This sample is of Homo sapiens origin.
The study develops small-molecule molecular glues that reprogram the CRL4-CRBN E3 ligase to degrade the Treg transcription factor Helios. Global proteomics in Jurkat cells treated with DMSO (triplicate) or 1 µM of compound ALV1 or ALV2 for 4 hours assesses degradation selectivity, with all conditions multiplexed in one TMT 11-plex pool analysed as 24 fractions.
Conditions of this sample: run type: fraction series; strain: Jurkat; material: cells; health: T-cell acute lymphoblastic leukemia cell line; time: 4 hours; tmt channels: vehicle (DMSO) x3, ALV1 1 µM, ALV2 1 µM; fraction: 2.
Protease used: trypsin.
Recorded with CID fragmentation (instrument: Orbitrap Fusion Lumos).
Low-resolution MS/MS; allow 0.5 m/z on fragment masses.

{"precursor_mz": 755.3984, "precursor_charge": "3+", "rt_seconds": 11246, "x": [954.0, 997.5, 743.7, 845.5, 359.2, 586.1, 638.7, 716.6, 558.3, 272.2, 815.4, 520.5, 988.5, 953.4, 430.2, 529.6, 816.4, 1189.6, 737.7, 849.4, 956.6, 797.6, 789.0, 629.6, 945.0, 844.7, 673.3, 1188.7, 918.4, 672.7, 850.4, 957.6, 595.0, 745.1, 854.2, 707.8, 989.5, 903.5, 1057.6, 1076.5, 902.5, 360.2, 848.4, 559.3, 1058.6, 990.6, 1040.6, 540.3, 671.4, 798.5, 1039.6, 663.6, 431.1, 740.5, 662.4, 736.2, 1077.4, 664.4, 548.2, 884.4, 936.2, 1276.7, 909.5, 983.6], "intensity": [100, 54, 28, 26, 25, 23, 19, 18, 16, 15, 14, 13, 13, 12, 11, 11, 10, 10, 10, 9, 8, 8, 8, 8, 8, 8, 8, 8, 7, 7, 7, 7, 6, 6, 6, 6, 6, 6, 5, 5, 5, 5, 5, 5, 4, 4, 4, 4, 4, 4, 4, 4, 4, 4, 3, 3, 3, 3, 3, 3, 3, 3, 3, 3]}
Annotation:
* 272.2 = y2
* 359.2 = y3
* 430.2 = y4
* 558.3 = y5
* 671.4 = y6
* 815.4 = y8
* 902.5 = y9
* 1076.5 = y11
* 956.6 = b7
* 1057.6 = b8
* 1188.7 = b9
* 638.7 = b10 2+
* 797.6 = b14 2+
* 854.2 = b15 2+
* 997.5 = b18 2+
* 540.3 = y5-H2O
* 884.4 = y9-H2O
* 1189.6 = y12-H2O
* 1039.6 = b8-H2O
* 1040.6 = b8-NH3
* 629.6 = b10-H2O 2+
* 716.6 = b12-H2O 2+
* 360.2 = y3 isotope
* 431.1 = y4 isotope
* 559.3 = y5 isotope
* 957.6 = b7 isotope
* 1058.6 = b8 isotope
* 1077.4 = y11 isotope
Match: [+229.1629]-LQLDGSLTMSSSGSLQASPR
Probability correct: 99%
Molecular formula: C91[13C]4H163N26[15N]O34S
Intensity explained: 43%
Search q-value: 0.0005
Protein match: Enhancer of mRNA-decapping protein 4 (EDC4, Q6P2E9)
Position in protein: 659-678
Taxon: Homo sapiens
Neutral mass: 2263.173 Da
Stretches of unproven order: L1-L7, G13-S14, P19-R20